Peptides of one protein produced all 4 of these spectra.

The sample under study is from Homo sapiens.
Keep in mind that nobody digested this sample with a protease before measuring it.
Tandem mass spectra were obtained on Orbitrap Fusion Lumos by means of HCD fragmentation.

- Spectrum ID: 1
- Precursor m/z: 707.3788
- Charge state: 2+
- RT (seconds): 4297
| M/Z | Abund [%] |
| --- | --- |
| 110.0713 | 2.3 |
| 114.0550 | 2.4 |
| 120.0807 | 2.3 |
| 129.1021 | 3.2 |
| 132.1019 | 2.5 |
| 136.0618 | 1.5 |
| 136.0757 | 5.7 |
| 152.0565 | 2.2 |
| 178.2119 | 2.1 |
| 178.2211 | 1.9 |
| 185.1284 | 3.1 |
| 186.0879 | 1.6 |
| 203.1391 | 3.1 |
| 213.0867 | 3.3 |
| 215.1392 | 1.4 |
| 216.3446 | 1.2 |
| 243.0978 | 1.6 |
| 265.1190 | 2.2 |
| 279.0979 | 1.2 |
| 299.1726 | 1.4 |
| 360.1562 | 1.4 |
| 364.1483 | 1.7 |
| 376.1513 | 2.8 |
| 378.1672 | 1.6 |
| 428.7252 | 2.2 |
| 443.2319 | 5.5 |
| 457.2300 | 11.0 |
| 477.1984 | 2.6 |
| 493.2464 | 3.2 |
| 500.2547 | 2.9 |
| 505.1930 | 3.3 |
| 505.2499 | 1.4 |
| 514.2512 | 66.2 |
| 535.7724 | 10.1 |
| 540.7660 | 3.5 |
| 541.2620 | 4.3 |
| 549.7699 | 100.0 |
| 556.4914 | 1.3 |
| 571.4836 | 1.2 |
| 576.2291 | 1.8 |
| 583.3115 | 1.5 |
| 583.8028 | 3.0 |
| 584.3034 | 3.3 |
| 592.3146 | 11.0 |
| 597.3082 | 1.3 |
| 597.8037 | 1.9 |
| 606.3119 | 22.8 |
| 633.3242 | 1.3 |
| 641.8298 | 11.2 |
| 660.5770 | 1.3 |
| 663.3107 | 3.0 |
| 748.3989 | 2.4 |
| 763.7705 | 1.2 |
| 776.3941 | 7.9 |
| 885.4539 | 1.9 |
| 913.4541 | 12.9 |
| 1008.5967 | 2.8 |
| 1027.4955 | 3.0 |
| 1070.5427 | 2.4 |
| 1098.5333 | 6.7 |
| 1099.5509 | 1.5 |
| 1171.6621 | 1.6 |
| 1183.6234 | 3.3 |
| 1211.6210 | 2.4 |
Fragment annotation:
132.1019 y(1) +L
203.1391 y(2) +A
1008.5967 y(9)
1171.6621 y(10) +Y
114.0550 b(1) +[Acetyl]-A
243.0978 b(2) +E
663.3107 b(5) +YTR
776.3941 b(6) +L
913.4541 b(7) +H
457.2300 b(7)++
1027.4955 b(8) +N
514.2512 b(8)++
1098.5333 b(9) +A
549.7699 b(9)++
1211.6210 b(10) +L
606.3119 b(10)++
641.8298 b(11)++ +A
185.1284 y(2)-H2O
505.2499 b(8)-H2O++
540.7660 b(9)-H2O++
541.2620 b(9)-NH3++
597.3082 b(10)-H2O++
597.8037 b(10)-NH3++
378.1672 a(3)
748.3989 a(6)
885.4539 a(7)
1070.5427 a(9)
1183.6234 a(10)
186.0879 NA internal
265.1190 YT internal
299.1726 NAL internal
110.0713 imm H
136.0757 imm Y
Best candidate: [Acetyl]-AEYTRLHNALAL (99%)

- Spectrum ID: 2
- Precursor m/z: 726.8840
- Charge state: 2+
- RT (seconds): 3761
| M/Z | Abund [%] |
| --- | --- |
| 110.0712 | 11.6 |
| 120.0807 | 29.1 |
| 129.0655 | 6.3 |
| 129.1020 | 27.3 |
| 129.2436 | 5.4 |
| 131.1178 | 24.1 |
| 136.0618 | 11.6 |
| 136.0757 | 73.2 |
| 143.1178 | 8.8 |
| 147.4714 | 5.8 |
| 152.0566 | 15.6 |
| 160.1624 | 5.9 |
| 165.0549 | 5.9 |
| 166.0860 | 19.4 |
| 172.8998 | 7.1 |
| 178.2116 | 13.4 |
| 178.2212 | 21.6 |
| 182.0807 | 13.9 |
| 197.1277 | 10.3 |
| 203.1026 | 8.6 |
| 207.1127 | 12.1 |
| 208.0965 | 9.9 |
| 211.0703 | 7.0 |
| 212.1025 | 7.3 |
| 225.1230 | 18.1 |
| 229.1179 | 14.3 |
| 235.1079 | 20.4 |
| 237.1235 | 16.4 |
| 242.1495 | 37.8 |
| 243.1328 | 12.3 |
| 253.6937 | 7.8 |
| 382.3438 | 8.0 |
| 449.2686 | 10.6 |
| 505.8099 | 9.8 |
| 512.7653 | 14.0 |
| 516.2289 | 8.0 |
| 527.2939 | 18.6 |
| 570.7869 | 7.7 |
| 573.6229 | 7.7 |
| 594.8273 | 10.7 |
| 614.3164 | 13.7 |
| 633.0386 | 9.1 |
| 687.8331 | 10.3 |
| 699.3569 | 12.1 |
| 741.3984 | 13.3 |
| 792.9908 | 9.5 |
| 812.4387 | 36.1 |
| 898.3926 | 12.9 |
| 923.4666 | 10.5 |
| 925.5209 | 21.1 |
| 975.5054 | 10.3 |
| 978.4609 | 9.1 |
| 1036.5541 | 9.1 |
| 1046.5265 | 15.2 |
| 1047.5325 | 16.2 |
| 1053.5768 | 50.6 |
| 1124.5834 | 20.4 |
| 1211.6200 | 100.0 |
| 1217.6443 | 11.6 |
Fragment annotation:
166.0860 y(1) +F
237.1235 y(2) +A
1124.5834 y(10)
1211.6200 y(11) +S
242.1495 b(2) +LQ
741.3984 b(7)
812.4387 b(8) +A
925.5209 b(9) +L
1053.5768 b(10) +Q
527.2939 b(10)++
225.1230 b(2)-NH3
1036.5541 b(10)-NH3
207.1127 YA-CO internal
235.1079 YA internal
120.0807 imm F
136.0757 imm Y
Best candidate: LQSGQARALQYAF (99%)

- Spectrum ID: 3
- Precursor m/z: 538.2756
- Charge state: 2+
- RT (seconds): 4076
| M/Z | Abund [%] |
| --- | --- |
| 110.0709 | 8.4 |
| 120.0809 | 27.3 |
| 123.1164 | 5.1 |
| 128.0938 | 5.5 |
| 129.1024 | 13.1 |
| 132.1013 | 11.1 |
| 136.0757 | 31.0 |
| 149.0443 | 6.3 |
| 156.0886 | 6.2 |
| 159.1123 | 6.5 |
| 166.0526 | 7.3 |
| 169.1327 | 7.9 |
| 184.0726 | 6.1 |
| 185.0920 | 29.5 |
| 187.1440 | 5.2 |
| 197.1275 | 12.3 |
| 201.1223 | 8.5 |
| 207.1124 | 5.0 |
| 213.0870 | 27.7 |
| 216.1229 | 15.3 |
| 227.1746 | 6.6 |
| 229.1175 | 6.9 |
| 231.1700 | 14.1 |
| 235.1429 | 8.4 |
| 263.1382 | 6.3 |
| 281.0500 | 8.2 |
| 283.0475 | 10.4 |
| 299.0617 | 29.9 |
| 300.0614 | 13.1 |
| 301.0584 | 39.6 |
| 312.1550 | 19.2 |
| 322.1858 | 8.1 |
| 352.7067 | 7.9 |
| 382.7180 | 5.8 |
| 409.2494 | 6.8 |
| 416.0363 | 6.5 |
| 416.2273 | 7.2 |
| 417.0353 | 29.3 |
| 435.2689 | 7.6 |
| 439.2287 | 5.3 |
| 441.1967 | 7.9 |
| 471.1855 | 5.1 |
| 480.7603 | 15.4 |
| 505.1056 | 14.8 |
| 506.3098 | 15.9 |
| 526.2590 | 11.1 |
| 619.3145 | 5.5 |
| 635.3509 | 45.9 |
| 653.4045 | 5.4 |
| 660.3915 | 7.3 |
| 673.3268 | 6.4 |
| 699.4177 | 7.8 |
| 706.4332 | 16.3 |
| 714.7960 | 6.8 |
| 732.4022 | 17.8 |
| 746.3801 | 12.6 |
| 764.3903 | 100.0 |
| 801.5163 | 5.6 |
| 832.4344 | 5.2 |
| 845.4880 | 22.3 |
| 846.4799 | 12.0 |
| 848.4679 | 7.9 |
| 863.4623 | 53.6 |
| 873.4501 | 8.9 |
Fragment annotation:
322.1858 y(2) +RF
435.2689 y(3) +I
506.3098 y(4) +A
635.3509 y(5) +E
764.3903 y(6) +E
863.4623 y(7) +V
480.7603 y(8)++ +P
213.0870 b(2) +DP
312.1550 b(3) +V
441.1967 b(4) +E
746.3801 y(6)-H2O
185.0920 a(2)
169.1327 PV-CO internal
197.1275 PV internal
201.1223 VE-CO internal
229.1175 VE internal
120.0809 imm F
Best candidate: DPVEEAIRF (99%)

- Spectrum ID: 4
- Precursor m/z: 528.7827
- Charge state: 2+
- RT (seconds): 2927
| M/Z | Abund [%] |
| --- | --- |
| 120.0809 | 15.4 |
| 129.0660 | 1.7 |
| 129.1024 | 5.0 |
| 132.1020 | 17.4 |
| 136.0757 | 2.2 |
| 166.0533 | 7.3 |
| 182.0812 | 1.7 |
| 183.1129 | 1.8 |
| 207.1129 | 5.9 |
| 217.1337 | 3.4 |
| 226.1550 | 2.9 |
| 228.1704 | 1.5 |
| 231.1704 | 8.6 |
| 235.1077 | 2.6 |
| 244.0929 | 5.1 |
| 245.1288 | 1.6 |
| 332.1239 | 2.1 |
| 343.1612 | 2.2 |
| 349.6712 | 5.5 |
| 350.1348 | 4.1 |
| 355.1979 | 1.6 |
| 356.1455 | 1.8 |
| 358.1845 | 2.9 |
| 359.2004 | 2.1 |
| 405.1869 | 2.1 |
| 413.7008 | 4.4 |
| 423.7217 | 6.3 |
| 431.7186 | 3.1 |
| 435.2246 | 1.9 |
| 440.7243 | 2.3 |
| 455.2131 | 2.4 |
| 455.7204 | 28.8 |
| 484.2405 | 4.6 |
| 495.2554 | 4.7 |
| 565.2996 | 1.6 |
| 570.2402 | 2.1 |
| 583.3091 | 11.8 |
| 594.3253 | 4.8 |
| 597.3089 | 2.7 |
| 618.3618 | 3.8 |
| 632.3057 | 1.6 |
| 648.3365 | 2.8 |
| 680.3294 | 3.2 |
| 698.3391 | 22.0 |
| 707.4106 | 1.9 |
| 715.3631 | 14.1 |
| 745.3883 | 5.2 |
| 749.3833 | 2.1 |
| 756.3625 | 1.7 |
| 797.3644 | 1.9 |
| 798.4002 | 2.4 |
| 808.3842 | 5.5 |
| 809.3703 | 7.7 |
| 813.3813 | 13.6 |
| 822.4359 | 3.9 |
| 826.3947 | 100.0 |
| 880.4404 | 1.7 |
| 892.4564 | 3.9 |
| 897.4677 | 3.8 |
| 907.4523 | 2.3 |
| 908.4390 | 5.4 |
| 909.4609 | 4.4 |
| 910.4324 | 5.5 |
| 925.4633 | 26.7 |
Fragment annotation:
132.1020 y(1) +L
231.1704 y(2) +V
226.1550 b(2) +KP
355.1979 b(3) +E
484.2405 b(4) +E
583.3091 b(5) +V
698.3391 b(6) +D
349.6712 b(6)++
826.3947 b(7) +Q
413.7008 b(7)++
925.4633 b(8) +V
565.2996 b(5)-H2O
680.3294 b(6)-H2O
808.3842 b(7)-H2O
809.3703 b(7)-NH3
405.1869 b(7)-NH3++
907.4523 b(8)-H2O
908.4390 b(8)-NH3
798.4002 a(7)
897.4677 a(8)
244.0929 DQ internal
343.1612 VDQ internal
356.1455 PEE internal
455.2131 PEEV internal
570.2402 PEEVD internal
Best candidate: KPEEVDQVL (99%)
Probable co-eluting peptide: FSDIVKQGY [z=2] - y(1) 182.0812, b(2) 235.1077, b(3) 350.1348, y(4) 495.2554, y(5) 594.3253, y(6) 707.4106, y(7) 822.4359

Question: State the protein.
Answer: Peroxisomal bifunctional enzyme (EHHADH, Q08426).

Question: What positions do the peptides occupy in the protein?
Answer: AEYTRLHNALAL (2-13), DPVEEAIRF (176-184), LQSGQARALQYAF (260-272), KPEEVDQVL (501-509).

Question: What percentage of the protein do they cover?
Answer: covered=43; length=723 residues; coverage=6%